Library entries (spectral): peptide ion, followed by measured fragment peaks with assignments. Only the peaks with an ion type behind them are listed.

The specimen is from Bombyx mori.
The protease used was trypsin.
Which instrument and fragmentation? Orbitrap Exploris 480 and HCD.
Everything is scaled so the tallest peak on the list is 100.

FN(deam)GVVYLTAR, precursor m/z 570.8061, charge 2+
120.081 / 100 <F immonium>
136.076 / 15 <Y immonium>
158.093 / 4 <y1-NH3>
175.120 / 20 <y1>
263.104 / 5 <b2>
272.125 / 11 <internal N(deam)GV>
320.125 / 5 <b3>
330.178 / 3 <y3-NH3>
347.205 / 4 <y3>
371.194 / 3 <internal N(deam)GVV>
460.289 / 7 <y4>
623.354 / 34 <y5>
722.422 / 43 <y6>
821.499 / 8 <y7>
878.513 / 16 <y8>
976.516 / 3 <y9-NH3>
993.540 / 31 <y9>
How sure: 0.99